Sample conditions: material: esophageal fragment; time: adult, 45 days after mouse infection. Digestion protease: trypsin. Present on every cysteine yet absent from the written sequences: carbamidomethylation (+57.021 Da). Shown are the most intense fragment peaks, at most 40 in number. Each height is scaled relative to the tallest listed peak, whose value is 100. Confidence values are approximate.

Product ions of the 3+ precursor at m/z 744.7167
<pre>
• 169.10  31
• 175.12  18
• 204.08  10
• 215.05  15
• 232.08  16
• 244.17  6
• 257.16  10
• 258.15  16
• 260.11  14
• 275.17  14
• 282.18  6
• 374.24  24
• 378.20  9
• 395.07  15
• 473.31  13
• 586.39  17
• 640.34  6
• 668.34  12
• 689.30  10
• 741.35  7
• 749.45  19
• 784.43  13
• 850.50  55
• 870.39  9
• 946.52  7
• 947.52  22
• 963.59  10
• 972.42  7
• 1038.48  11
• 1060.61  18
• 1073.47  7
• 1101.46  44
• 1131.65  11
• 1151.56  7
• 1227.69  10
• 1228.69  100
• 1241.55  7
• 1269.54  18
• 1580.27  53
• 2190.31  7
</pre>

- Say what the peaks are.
  a2 at 204.08; b2 at 232.08; y2-H2O at 257.16; y2-NH3 at 258.15; y2 at 275.17; int PAI at 282.18; y3 at 374.24; int ITY at 378.20; y4 at 473.31; y5 at 586.39; b6 at 689.30; y6 at 749.45; y7 at 850.50; y8 at 963.59; b9 at 972.42; a10 at 1073.47; b10 at 1101.46

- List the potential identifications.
  ACSDVRPGEEPAITYIVVQK
Probability correct: 0.99
Alternative assignments: none